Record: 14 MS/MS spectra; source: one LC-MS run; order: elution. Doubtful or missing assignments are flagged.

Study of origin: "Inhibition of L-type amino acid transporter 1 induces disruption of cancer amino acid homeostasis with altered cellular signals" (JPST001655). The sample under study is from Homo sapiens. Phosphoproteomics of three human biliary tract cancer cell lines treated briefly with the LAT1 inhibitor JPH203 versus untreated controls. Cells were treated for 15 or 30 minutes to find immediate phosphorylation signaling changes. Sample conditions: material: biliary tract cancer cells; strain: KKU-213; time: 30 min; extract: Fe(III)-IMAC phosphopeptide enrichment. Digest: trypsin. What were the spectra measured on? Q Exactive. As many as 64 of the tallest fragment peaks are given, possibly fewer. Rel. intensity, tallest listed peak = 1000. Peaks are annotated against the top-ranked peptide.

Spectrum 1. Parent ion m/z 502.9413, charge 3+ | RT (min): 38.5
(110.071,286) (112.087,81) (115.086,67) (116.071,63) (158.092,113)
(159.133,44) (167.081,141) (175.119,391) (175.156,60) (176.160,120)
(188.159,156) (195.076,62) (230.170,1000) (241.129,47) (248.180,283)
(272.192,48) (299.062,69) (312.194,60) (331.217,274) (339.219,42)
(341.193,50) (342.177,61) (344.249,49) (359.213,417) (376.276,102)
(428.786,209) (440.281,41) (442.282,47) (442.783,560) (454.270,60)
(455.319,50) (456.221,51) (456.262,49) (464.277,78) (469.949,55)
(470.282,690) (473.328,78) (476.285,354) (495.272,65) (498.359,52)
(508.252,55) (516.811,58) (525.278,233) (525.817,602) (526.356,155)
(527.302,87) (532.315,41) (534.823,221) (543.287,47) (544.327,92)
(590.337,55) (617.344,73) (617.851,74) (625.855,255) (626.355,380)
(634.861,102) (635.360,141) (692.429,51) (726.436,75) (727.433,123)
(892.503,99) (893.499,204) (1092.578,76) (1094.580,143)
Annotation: 112.087 imm R-NH3, 158.092 y1-NH3, 175.119 y1, 230.170 cleaved tag, 331.217 a1, 341.193 y3-H2O, 342.177 y3-NH3, 359.213 b1, 442.783 b4²⁺, 456.262 b2, 470.282 p-H3PO4³⁺, 525.278 y5-H3PO4, 525.817 b6-H3PO4²⁺, 526.356 internal PAK[TMT6plex], 527.302 b3
Top hit: [TMT6plex]-EPAK[TMT6plex]PS[Phospho]PSR
Match probability: 0.60
Other possibilities: [TMT6plex]-EPAK[TMT6plex]PSPS[Phospho]R - 0.35

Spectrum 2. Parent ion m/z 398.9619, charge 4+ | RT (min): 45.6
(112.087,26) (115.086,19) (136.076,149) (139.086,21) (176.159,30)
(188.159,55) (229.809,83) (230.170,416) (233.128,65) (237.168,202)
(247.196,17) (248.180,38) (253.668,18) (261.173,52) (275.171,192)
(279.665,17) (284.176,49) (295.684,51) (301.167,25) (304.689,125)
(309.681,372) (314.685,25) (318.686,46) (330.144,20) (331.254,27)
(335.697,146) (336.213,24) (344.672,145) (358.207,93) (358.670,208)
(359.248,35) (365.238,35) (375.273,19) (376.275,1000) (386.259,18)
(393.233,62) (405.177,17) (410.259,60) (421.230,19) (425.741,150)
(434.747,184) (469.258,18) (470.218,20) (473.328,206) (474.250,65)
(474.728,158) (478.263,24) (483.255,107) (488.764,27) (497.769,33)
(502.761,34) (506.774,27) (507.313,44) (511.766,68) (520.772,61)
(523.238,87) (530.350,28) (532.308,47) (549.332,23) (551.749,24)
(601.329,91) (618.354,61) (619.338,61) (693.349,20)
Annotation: 112.087 imm R-NH3, 136.076 imm Y, 230.170 cleaved tag, 237.168 y2²⁺, 275.171 b2²⁺, 309.681 b3-H3PO4²⁺, 358.207 b4-H3PO4²⁺, 358.670 b3²⁺, 359.248 y1-NH3, 365.238 a1, 376.275 y1, 393.233 b1, 405.177 internal PYSG, 473.328 y2, 483.255 b6-H3PO4²⁺, 511.766 b7-H3PO4²⁺, 523.238 b6-H2O²⁺, 530.350 y3, 532.308 b2-NH3, 549.332 b2, 551.749 b7-H2O²⁺, 618.354 b3-H3PO4
Top hit: [TMT6plex]-YRS[Phospho]PYSGPK[TMT6plex]
Match probability: 0.98

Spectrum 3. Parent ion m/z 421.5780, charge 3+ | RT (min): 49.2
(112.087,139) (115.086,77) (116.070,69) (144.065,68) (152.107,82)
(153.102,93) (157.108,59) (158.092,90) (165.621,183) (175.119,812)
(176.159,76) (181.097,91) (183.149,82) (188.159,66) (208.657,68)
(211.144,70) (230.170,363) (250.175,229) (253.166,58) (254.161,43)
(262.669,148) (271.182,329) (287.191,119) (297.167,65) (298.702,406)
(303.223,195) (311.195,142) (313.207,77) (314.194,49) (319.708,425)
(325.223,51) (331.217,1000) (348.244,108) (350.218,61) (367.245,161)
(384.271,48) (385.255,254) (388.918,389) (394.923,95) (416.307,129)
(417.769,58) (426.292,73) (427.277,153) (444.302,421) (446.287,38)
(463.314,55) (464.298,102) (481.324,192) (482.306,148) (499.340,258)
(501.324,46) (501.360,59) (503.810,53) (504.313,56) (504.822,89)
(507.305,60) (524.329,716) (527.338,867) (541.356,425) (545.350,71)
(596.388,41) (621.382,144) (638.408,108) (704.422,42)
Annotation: 112.087 imm R-NH3, 157.108 y1-H2O, 158.092 y1-NH3, 175.119 y1, 183.149 internal PL-CO, 211.144 internal PL, 230.170 cleaved tag, 262.669 y4-NH3²⁺, 271.182 y4²⁺, 311.195 y5-NH3²⁺, 313.207 y2-H2O, 314.194 y2-NH3, 319.708 y5²⁺, 331.217 y2, 367.245 internal PLR, 388.918 p-H3PO4³⁺, 417.769 y7-H2O²⁺, 426.292 b2-H3PO4, 427.277 y3-NH3, 444.302 y3, 464.298 internal PPLR, 524.329 y4-NH3, 527.338 b3-H3PO4, 541.356 y4, 621.382 y5-NH3, 638.408 y5
Top hit: [TMT6plex]-T[Phospho]LTPPLRR
Match probability: 0.85
Other possibilities: [TMT6plex]-TLT[Phospho]PPLRR - 0.15

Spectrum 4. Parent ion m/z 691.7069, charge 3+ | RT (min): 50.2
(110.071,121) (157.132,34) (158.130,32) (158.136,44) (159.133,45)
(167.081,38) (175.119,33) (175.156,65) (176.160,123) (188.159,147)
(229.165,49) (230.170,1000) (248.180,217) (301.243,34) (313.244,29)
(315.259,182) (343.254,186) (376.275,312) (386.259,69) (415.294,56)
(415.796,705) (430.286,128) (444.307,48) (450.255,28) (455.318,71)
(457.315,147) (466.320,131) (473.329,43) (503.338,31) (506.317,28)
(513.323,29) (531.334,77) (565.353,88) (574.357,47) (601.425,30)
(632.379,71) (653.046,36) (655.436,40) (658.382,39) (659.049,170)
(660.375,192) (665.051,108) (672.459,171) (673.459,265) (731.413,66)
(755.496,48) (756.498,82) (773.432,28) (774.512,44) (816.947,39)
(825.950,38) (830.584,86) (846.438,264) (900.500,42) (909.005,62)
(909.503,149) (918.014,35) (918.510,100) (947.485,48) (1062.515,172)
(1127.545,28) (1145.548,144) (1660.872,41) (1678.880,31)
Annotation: 230.170 cleaved tag, 315.259 a1, 343.254 b1, 376.275 y1, 415.796 y3²⁺, 430.286 b2, 455.318 internal PK[TMT6plex], 457.315 y4-H3PO4²⁺, 503.338 a3, 513.323 b3-H2O, 531.334 b3, 565.353 y6-H3PO4²⁺, 632.379 a4, 658.382 y8-H3PO4²⁺, 659.049 p-H3PO4³⁺, 660.375 b4, 731.413 b5, 773.432 y10-H3PO4²⁺, 816.947 y11-H3PO4²⁺, 830.584 y3, 846.438 b6, 947.485 b7, 1062.515 b8, 1145.548 b9-H3PO4
Top hit: [TMT6plex]-LSTEADTDT[Phospho]PK[TMT6plex]K[TMT6plex]
Match probability: 0.99

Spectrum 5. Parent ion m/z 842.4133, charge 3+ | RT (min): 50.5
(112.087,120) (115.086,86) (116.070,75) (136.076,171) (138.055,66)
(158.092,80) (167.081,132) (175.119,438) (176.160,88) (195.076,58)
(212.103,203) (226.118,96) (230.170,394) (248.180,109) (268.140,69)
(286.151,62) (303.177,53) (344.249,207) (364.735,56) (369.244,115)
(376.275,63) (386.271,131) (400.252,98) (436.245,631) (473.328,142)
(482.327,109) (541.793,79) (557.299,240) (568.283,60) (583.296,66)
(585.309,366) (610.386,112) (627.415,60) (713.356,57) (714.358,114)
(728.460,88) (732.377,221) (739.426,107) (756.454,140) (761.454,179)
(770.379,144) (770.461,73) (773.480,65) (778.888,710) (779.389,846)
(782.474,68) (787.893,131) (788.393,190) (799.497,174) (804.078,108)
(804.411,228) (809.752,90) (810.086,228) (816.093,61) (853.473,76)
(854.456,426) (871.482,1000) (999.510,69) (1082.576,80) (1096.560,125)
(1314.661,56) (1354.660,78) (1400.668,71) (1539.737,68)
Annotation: 112.087 imm R-NH3, 136.076 imm Y, 158.092 y1-NH3, 175.119 y1, 212.103 internal PN, 226.118 internal PQ, 230.170 cleaved tag, 286.151 y2-NH3, 303.177 y2, 386.271 b1, 436.245 b5²⁺, 482.327 b2-NH3, 541.793 b7²⁺, 557.299 y9²⁺, 568.283 y5-NH3, 585.309 y5, 610.386 b3-NH3, 627.415 b3, 728.460 a4, 732.377 y6, 739.426 b4-NH3, 756.454 b4, 778.888 y13-H3PO4²⁺, 779.389 y13-H3PO4²⁺ 13C, 809.752 p-H3PO4³⁺, 810.086 p-H3PO4³⁺ 13C, 853.473 b5-H2O, 854.456 b5-NH3, 871.482 b5, 999.510 y8-NH3, 1082.576 b7, 1096.560 y9-NH3, 1314.661 b9-H3PO4
Top hit: [TMT6plex]-RLQEDPNYS[Phospho]PQRFPNAQR
Match probability: 0.99

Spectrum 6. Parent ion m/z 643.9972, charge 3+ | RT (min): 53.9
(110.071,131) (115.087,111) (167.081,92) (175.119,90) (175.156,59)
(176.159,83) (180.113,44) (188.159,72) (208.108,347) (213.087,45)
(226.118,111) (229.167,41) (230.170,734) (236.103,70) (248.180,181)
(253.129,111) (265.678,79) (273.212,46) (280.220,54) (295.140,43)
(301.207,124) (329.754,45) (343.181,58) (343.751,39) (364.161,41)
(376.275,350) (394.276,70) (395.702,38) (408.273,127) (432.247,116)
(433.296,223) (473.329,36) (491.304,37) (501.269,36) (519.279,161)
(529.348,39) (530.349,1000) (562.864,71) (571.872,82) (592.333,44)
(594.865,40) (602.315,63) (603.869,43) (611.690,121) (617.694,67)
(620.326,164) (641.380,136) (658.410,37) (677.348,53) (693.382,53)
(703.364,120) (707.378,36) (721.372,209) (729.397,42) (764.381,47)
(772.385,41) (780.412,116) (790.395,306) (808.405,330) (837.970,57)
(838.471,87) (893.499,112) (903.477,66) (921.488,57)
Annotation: 226.118 internal PQ, 230.170 cleaved tag, 265.678 y3²⁺, 273.212 a1, 301.207 b1, 376.275 y1, 432.247 b2, 433.296 y2, 501.269 b3-H2O, 519.279 b3, 530.349 y3, 592.333 a4, 602.315 b4-H2O, 620.326 b4, 641.380 y4-NH3, 658.410 y4, 693.382 a5, 703.364 b5-H2O, 721.372 b5, 780.412 a6, 790.395 b6-H2O, 808.405 b6, 893.499 a7, 903.477 b7-H2O, 921.488 b7
Top hit: [TMT6plex]-AMSTTSISS[Phospho]PQPGK[TMT6plex]
Match probability: 0.80
Other possibilities: [TMT6plex]-AMSTTSIS[Phospho]SPQPGK[TMT6plex] - 0.20

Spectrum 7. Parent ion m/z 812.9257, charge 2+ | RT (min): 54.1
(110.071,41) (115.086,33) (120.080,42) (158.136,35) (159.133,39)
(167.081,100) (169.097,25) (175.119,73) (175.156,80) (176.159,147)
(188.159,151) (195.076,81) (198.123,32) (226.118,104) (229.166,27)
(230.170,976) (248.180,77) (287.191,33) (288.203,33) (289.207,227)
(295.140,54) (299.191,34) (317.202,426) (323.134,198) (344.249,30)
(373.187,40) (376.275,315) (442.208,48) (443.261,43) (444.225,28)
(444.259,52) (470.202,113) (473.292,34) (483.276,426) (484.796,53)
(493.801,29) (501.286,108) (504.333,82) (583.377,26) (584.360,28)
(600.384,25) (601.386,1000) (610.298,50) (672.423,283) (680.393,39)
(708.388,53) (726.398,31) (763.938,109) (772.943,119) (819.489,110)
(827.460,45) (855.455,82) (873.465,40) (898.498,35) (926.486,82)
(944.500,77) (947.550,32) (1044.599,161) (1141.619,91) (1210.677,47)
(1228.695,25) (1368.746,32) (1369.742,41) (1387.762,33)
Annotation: 120.080 imm F, 169.097 internal AP, 198.123 internal PQ-CO, 226.118 internal PQ, 230.170 cleaved tag, 289.207 a1, 317.202 b1, 373.187 internal PQF, 376.275 y1, 444.225 internal PQFA, 483.276 b3-H3PO4, 504.333 y2, 583.377 y3-H2O, 584.360 y3-NH3, 601.386 y3, 672.423 y4, 708.388 b5-H3PO4, 763.938 p-H3PO4²⁺, 819.489 y5, 855.455 b6-H3PO4, 926.486 b7-H3PO4, 947.550 y6, 1044.599 y7, 1210.677 y9-H3PO4
Top hit: [TMT6plex]-SPS[Phospho]PQFAPQK[TMT6plex]
Match probability: 0.98

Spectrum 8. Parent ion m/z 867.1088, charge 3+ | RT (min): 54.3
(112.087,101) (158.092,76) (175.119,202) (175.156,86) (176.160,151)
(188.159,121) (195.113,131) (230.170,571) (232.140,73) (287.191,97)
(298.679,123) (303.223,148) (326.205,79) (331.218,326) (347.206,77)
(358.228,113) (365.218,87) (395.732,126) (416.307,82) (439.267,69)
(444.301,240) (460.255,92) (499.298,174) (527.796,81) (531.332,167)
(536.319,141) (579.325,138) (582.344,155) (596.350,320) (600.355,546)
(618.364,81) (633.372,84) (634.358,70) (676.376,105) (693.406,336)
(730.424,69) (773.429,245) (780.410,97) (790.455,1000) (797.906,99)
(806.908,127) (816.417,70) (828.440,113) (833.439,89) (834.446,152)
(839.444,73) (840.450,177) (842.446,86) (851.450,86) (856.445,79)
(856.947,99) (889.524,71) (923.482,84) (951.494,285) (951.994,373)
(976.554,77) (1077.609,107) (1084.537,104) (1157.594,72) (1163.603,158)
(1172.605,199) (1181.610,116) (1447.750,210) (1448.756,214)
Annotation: 112.087 imm R-NH3, 158.092 y1-NH3, 175.119 y1, 195.113 internal PP, 230.170 cleaved tag, 232.140 y2, 298.679 y6²⁺, 303.223 a1, 331.218 b1, 347.206 y7²⁺, 365.218 internal PPAV, 395.732 y8²⁺, 416.307 a2, 444.301 b2, 460.255 internal PPPPA, 499.298 y5, 527.796 b8-H3PO4²⁺, 531.332 b3, 579.325 y6-NH3, 596.350 y6, 600.355 b4-H3PO4, 676.376 y7-NH3, 693.406 y7, 773.429 y8-NH3, 790.455 y8, 806.908 b14-H3PO4²⁺, 834.446 p-H3PO4³⁺, 856.445 b15-H3PO4²⁺, 856.947 b15-H3PO4²⁺ 13C, 889.524 y9, 951.494 y19²⁺, 951.994 y19²⁺ 13C, 976.554 y10, 1077.609 y11, 1447.750 y15, 1448.756 y15 13C
Top hit: [TMT6plex]-TLSS[Phospho]PSNRPSGETSVPPPPAVGR
Match probability: 0.85
Other possibilities: [TMT6plex]-TLSSPS[Phospho]NRPSGETSVPPPPAVGR - 0.15

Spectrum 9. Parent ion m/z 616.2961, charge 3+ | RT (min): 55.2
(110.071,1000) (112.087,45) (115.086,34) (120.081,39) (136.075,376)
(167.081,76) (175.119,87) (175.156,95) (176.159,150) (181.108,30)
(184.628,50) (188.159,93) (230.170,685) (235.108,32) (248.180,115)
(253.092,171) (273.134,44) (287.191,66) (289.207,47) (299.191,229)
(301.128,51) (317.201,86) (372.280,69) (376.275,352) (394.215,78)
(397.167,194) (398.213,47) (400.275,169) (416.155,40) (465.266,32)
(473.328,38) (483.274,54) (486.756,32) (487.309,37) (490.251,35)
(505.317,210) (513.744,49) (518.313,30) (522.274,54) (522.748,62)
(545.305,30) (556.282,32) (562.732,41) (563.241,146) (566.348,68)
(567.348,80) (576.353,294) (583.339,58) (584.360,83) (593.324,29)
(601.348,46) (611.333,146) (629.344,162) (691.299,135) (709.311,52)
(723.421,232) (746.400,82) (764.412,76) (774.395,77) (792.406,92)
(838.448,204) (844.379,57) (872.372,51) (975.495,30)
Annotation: 110.071 imm H, 120.081 imm F, 136.075 imm Y, 230.170 cleaved tag, 253.092 internal HD, 273.134 internal YH-CO, 301.128 internal YH, 376.275 y1, 397.167 b1, 416.155 internal YHD, 483.274 b3-H3PO4, 487.309 y2-H2O, 505.317 y2, 513.744 b7-H3PO4²⁺, 562.732 b7²⁺, 563.241 b3-H2O, 576.353 y3, 611.333 b4-H3PO4, 691.299 b4-H2O, 709.311 b4, 723.421 y4, 774.395 b5-H3PO4, 838.448 y5, 844.379 a5, 872.372 b5
Top hit: [TMT6plex]-S[Phospho]PSQYHDFAEK[TMT6plex]
Match probability: 0.99

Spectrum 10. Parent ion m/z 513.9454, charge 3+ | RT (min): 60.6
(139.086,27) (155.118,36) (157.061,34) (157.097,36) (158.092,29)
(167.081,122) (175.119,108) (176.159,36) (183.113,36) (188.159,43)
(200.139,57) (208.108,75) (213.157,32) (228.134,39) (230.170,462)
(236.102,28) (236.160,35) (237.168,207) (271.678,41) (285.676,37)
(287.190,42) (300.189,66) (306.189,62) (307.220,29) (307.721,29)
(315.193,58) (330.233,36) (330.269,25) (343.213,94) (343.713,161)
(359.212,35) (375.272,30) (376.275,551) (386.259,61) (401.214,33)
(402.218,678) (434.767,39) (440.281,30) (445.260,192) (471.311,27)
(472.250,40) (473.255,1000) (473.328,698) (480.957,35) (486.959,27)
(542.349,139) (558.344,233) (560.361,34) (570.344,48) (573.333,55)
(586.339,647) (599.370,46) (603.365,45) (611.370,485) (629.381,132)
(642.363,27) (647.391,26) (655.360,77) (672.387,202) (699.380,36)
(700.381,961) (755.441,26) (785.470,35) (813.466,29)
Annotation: 200.139 internal LN-CO, 228.134 internal LN, 230.170 cleaved tag, 237.168 y2²⁺, 271.678 y3-H3PO4²⁺, 287.190 b1, 315.193 y4-H3PO4²⁺, 376.275 y1, 402.218 b2, 445.260 a3, 473.255 b3, 473.328 y2, 542.349 y3-H3PO4, 558.344 a4, 586.339 b4, 629.381 y4-H3PO4, 672.387 a5, 700.381 b5, 785.470 a6, 813.466 b6
Top hit: [TMT6plex]-GDALNLSS[Phospho]PK[TMT6plex]
Match probability: 0.85
Other possibilities: [TMT6plex]-GDALNLS[Phospho]SPK[TMT6plex] - 0.15

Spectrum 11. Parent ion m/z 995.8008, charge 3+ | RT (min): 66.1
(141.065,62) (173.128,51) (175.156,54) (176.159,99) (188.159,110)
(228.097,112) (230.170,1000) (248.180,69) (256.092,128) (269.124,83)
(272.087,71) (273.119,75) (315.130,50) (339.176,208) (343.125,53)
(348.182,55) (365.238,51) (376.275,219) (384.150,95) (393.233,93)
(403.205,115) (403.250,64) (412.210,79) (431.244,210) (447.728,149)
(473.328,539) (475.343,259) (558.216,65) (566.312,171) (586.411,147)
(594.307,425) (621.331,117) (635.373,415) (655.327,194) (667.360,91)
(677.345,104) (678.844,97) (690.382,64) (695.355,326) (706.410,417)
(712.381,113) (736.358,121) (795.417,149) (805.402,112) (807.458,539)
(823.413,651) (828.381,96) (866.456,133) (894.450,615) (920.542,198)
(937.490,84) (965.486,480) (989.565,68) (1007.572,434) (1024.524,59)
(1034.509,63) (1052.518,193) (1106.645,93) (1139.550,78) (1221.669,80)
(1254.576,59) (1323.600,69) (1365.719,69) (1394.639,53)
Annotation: 230.170 cleaved tag, 273.119 internal QGS, 403.250 a3, 431.244 b3, 475.343 y2, 566.312 a4, 594.307 b4, 635.373 y3, 667.360 a5, 677.345 b5-H2O, 690.382 internal TAC[Carbamidomethyl]K[TMT6plex], 695.355 b5, 706.410 y4, 795.417 a6, 805.402 b6-H2O, 807.458 y5, 823.413 b6, 866.456 a7, 894.450 b7, 920.542 y6, 937.490 a8, 965.486 b8, 989.565 y7-H2O, 1007.572 y7, 1024.524 a9, 1034.509 b9-H2O, 1052.518 b9, 1106.645 y8, 1139.550 b10, 1221.669 y9, 1254.576 b11, 1323.600 b12-H3PO4, 1365.719 y11, 1394.639 b13-H3PO4
Top hit: [TMT6plex]-GGSYTQAASSDS[Phospho]AQGSDVSLTAC[Carbamidomethyl]K[TMT6plex]V
Match probability: 0.85
Other possibilities: [TMT6plex]-GGSYTQAASSDSAQGS[Phospho]DVSLTAC[Carbamidomethyl]K[TMT6plex]V - 0.10

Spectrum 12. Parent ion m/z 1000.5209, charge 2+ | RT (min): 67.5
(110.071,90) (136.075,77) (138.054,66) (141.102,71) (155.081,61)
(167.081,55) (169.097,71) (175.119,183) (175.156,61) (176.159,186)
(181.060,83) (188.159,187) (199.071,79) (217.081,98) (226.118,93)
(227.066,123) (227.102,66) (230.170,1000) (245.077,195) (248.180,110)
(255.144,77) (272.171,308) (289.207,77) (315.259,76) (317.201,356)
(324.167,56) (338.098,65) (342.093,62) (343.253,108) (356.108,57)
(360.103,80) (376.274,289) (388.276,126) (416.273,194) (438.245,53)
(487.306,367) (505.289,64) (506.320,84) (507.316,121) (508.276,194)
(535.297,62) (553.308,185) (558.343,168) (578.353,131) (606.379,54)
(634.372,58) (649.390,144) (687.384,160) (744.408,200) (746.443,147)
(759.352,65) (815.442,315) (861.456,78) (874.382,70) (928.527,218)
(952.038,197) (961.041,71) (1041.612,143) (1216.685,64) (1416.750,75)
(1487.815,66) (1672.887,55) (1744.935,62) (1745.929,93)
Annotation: 175.119 y1, 230.170 cleaved tag, 255.144 y2-NH3, 272.171 y2, 289.207 a1, 317.201 b1, 388.276 a2, 416.273 b2, 438.245 y4-H2O, 487.306 b3, 535.297 y5-H2O, 553.308 y5, 558.343 b4, 687.384 b5, 744.408 b6, 815.442 b7, 861.456 y8-H3PO4, 928.527 b8, 1041.612 b9
Top hit: [TMT6plex]-SVAAEGALLPQT[Phospho]PPSPR
Match probability: 0.75
Other possibilities: [TMT6plex]-SVAAEGALLPQTPPS[Phospho]PR - 0.25

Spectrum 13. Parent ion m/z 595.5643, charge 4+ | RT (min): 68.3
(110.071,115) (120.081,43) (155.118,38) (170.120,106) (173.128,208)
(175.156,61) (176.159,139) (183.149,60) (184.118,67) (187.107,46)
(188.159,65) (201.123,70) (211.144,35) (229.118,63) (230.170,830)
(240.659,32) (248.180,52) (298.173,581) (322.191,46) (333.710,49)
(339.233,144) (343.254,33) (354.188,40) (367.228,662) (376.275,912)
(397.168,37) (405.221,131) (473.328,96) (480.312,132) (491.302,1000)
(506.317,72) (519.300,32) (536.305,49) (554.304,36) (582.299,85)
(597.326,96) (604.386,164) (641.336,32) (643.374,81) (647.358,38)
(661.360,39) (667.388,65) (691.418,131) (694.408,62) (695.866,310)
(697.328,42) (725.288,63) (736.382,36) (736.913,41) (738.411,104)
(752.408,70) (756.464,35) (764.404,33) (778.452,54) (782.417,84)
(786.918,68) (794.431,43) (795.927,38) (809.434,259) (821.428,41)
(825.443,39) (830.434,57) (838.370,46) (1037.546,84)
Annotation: 110.071 imm H, 173.128 internal LS-CO, 184.118 b1²⁺, 201.123 internal LS, 229.118 internal LD, 230.170 cleaved tag, 240.659 b2²⁺, 298.173 b3²⁺, 339.233 a1, 367.228 b1, 376.275 y1, 405.221 b5²⁺, 480.312 b2, 491.302 y2, 597.326 b8²⁺, 604.386 y3, 661.360 b9²⁺, 691.418 y4, 694.408 b4, 695.866 b10-H3PO4²⁺, 736.913 y11-H3PO4²⁺, 752.408 b11-H3PO4²⁺, 778.452 y5, 794.431 y12-H3PO4²⁺, 795.927 b12-H3PO4²⁺, 809.434 b5, 1037.546 b7
Top hit: [TMT6plex]-HLDVDLDRQS[Phospho]LSSIDK[TMT6plex]
Match probability: 0.99

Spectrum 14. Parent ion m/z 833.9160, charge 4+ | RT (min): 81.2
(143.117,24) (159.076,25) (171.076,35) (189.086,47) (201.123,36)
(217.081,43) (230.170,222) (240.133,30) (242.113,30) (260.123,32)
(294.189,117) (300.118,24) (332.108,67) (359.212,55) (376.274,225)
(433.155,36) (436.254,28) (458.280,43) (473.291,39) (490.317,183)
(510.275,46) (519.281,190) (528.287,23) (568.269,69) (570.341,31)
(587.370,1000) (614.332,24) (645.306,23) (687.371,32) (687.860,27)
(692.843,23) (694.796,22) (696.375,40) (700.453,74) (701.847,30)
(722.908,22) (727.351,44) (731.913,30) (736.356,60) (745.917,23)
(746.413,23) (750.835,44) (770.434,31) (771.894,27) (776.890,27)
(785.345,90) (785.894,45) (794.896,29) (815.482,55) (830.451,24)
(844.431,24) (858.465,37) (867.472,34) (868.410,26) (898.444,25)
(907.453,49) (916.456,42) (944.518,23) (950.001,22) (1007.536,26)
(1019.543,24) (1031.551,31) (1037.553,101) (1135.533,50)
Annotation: 159.076 internal SA, 171.076 internal TS-H2O, 189.086 internal TS, 201.123 internal LS, 217.081 internal SE, 230.170 cleaved tag, 242.113 internal SAT-H2O, 260.123 internal SAT, 294.189 y3²⁺, 332.108 internal SED, 359.212 b1, 376.274 y1, 433.155 internal TSED, 458.280 b2, 473.291 y2-NH3, 490.317 y2, 568.269 b8-H3PO4²⁺, 570.341 y3-NH3, 587.370 y3, 614.332 b4-H3PO4, 645.306 b10-H3PO4²⁺, 700.453 y4, 701.847 b11-H3PO4²⁺, 750.835 b11²⁺, 770.434 b5-H3PO4, 785.345 b12-H2O²⁺, 794.896 b13-H3PO4²⁺, 815.482 y5, 844.431 b14-H3PO4²⁺, 868.410 b5, 916.456 b16-H3PO4²⁺, 944.518 y6, 1031.551 y7, 1135.533 b8-H3PO4
Top hit: [TMT6plex]-EVSS[Phospho]RPST[Phospho]PGLSVVSGISATSEDIPNK[TMT6plex]
Match probability: 0.30
Other possibilities: [TMT6plex]-EVS[Phospho]SRPST[Phospho]PGLSVVSGISATSEDIPNK[TMT6plex] - 0.30; [TMT6plex]-EVSS[Phospho]RPS[Phospho]TPGLSVVSGISATSEDIPNK[TMT6plex] - 0.15; [TMT6plex]-EVS[Phospho]SRPS[Phospho]TPGLSVVSGISATSEDIPNK[TMT6plex] - 0.15